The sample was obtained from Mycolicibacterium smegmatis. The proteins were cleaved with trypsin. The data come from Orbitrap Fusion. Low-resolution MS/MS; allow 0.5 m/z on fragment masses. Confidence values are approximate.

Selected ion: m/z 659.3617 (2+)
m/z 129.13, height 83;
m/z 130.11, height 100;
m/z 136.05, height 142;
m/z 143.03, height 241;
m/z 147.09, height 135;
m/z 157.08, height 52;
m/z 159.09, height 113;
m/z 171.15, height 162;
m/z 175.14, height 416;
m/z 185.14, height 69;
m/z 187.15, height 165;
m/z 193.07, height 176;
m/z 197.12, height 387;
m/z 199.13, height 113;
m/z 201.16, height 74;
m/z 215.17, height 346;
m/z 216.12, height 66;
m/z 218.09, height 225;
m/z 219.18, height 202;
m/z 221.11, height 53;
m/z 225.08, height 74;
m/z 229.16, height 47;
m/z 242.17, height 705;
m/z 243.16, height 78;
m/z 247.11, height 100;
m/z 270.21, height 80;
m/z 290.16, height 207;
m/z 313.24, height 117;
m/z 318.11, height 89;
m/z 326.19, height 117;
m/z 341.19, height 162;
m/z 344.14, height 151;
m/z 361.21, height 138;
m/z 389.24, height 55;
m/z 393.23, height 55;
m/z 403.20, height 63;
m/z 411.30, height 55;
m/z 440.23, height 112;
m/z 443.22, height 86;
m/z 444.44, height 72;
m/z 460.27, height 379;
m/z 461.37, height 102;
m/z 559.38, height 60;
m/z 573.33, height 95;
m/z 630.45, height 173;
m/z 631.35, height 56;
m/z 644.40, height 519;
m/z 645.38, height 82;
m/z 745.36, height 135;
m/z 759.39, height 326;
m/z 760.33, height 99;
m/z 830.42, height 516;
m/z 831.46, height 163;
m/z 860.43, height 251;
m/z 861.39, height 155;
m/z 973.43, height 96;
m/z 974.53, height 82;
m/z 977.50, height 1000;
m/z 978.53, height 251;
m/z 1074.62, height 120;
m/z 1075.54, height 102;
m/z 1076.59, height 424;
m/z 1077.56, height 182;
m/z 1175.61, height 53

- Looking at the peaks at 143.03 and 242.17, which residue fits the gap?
  Gap of 99.14 observed, consistent with residue mass 99.07 for valine (V).

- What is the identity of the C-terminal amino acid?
  That is arginine (R).

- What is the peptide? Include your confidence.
  AAVVFADALGLDR
ID confidence: 0.99

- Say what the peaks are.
  b2 (143.03) | y1-18 (157.08) | y1 (175.14) | b3-17 (225.08) | b3 (242.17) | y2 (290.16) | a4 (313.24) | b4 (341.19) | y3 (403.20) | y4-17 (443.22) | y4 (460.27) | y4+i (461.37) | b6 (559.38) | y5 (573.33) | y6 (644.40) | y6+i (645.38) | b8 (745.36) | y7 (759.39) | y7+i (760.33) | y8 (830.42) | y8+i (831.46) | y9 (977.50) | y9+i (978.53) | y10 (1076.59) | y10+i (1077.56) | y11 (1175.61)